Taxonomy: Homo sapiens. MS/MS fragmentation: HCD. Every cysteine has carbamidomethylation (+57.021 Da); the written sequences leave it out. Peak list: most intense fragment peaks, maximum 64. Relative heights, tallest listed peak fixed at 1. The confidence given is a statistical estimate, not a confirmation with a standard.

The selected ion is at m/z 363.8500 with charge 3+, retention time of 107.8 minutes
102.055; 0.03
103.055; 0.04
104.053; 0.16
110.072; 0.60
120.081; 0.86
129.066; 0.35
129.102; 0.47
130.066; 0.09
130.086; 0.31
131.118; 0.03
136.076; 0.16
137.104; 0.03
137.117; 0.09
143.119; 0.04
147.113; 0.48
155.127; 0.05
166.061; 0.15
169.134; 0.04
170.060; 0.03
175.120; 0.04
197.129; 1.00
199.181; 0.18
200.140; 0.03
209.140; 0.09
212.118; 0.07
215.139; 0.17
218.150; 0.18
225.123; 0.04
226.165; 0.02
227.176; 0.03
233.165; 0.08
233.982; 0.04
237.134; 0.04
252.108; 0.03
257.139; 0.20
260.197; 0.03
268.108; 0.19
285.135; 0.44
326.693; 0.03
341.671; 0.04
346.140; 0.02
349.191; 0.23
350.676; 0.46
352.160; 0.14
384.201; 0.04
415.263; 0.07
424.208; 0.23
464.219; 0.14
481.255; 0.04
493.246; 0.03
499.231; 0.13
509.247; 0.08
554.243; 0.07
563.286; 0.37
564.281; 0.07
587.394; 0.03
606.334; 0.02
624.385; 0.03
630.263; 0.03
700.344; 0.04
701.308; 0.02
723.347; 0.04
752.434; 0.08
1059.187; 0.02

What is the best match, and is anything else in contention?
EIFHVDMAK, 99%

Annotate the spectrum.
y1 +K	147.113
y2 +A	218.150
y3 +M	349.191
y4 +D	464.219
y5 +V	563.286
y6 +H	700.344
y6++	350.676
y7++ +F	424.208
y1-H2O	129.102
y1-NH3	130.086
y2-H2O	200.140
y6-H2O++	341.671
b2-H2O	225.123
b4-H2O	509.247
b6-H2O	723.347
a1	102.055
a2	215.139
int HV-CO	209.140
int HV	237.134
int FH-CO	257.139
int FH	285.135
int VDM	346.140
int HVD	352.160
int FHV	384.201
int FHVD	499.231
imm(M)	104.053
imm(H)	110.072
imm(F)	120.081

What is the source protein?
HLA class II histocompatibility antigen, DR alpha chain (HLA-DRA, P01903), residues 55 to 63.